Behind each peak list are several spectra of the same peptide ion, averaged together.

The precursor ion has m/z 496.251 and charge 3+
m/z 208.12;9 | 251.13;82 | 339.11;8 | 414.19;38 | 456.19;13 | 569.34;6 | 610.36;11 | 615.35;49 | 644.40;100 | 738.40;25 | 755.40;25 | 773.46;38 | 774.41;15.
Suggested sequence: LHYSNVEQNNLR (90%)
Mods: none
Chemical formula: C63H99N21O21
Explained intensity: 83%
Stretches of unproven order: L1-Y3, S4-N5, Q8-R12
Interpreted peaks:
251.13 → b2 or b4(2+)
414.19 → b3
615.35 → b5
644.40 → y5
755.40 → y6-18
773.46 → y6
774.41 → y6 13C

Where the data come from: Organism(s): Zea mays. Fragmented using HCD. The fragment scans are low resolution (about ±0.5 m/z).